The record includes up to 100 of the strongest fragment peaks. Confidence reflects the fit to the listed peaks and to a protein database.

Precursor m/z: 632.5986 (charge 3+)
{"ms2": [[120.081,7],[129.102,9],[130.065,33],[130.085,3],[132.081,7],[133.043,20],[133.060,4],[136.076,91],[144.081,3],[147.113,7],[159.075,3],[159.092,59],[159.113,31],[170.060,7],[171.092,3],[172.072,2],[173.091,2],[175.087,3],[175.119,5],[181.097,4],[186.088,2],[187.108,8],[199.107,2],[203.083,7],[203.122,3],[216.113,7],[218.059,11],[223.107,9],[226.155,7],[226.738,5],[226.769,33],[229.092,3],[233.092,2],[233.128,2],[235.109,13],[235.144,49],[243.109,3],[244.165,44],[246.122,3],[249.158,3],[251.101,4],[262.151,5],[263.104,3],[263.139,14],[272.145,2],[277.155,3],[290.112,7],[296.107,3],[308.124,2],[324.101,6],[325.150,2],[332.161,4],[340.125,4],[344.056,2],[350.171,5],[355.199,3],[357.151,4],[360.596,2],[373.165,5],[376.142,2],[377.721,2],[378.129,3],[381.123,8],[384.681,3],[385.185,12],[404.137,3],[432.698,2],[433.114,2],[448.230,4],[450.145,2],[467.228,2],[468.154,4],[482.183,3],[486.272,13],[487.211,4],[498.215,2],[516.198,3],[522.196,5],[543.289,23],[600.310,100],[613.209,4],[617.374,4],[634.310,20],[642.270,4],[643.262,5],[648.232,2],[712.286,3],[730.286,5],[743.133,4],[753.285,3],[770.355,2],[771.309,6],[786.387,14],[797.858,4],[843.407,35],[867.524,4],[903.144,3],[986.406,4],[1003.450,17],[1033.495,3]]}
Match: YVSYGC[Carbamidomethyl]YC[Carbamidomethyl]GWGGGGQPK
Confidence: 0.99
Error: -1.4 ppm
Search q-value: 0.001
From protein: BATXPLA5 (A0A1L8D602)
Specificity: one end was not made by the enzyme
Assignments:
m/z 147.113: y1
m/z 244.165: y2
m/z 486.272: y5
m/z 543.289: y6
m/z 272.145: y6^2
m/z 600.310: y7
m/z 786.387: y8
m/z 843.407: y9
m/z 1003.450: y10
m/z 263.139: b2
m/z 350.171: b3
m/z 730.286: b6
m/z 129.102: y1-18
m/z 130.085: y1-17
m/z 226.155: y2-18
m/z 355.199: y3-17
m/z 385.185: y8-17^2
m/z 986.406: y10-17
m/z 332.161: b3-18
m/z 235.144: a2
m/z 159.113: int(VS-28)
m/z 172.072: int(GGG)
m/z 186.088: int(GQ)
m/z 187.108: int(VS)
m/z 218.059: int(GC[Carbamidomethyl])
m/z 223.107: int(SY-28)
m/z 229.092: int(GGGG)
m/z 233.092: int(SY-18)
m/z 243.109: int(GGQ)
m/z 251.101: int(SY)
m/z 290.112: int(SYG-18)
m/z 296.107: int(C[Carbamidomethyl]Y-28)
m/z 308.124: int(SYG)
m/z 324.101: int(C[Carbamidomethyl]Y)
m/z 381.123: int(YGC[Carbamidomethyl])
m/z 404.137: int(C[Carbamidomethyl]GW)
m/z 468.154: int(SYGC[Carbamidomethyl])
m/z 133.043: immonium C(cam)
m/z 136.076: immonium Y
m/z 159.092: immonium W

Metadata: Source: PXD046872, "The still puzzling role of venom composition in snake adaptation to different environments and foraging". Sample details: material: venom (pooled per species); extract: in-solution tryptic digest (FASP); setting: wild-caught, Amazon rainforest. Digestion enzyme: trypsin. Instrument = Orbitrap Exploris 480.